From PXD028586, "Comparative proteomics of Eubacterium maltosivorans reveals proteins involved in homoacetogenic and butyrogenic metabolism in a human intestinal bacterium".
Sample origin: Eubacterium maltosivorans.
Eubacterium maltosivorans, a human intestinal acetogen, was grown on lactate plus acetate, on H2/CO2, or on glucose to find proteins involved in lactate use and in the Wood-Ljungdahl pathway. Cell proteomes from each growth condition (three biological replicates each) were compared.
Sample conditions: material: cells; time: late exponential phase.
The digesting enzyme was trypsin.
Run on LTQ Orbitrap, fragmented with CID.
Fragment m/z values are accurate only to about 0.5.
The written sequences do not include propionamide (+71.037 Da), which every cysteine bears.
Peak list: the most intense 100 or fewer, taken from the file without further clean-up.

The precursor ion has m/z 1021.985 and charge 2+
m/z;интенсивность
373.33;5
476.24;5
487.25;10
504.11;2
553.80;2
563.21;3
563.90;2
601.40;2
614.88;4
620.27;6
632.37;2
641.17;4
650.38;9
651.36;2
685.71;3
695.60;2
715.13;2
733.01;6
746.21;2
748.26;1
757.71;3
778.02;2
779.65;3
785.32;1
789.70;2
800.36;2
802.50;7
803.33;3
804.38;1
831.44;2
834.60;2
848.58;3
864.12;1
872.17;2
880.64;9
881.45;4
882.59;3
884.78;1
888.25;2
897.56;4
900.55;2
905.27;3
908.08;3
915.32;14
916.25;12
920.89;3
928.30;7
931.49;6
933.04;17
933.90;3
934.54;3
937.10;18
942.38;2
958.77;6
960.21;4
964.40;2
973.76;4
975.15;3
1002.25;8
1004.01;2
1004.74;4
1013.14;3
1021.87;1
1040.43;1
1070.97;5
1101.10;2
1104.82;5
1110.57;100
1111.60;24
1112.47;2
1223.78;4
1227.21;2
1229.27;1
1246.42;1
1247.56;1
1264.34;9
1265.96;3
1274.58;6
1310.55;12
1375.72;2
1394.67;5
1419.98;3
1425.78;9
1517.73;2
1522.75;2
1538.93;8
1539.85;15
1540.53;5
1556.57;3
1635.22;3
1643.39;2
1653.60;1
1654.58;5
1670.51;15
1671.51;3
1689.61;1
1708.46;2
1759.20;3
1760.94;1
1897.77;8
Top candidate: GLLGYNDSLPAYEYNPEK (near certain, 99%)
Matched intensity: 51% | Bond coverage: 11 of 17 | From protein: ABC transporter substrate-binding protein (CPZ25_018605, A0A4P9CC44) | Protein positions: 336-353 | Residues whose order the peaks leave open: G1-L2, G4-Y5, S8-L9, P10-A11, P16-K18
Ions assigned: y3 (373.33), y4 (487.25), y5 (650.38), y7 (942.38), y9 (1110.57), y11 (1310.55), y12 (1425.78), y13 (1539.85), y15(2+) (880.64), y16(2+) (937.10), b12 (1264.34), b14 (1556.57), b15 (1670.51), b8-18 (802.50), b9-18 (915.32), b13-18 (1375.72), a5 (476.24), y5+i (651.36), y9+i (1111.60), b15+i (1671.51)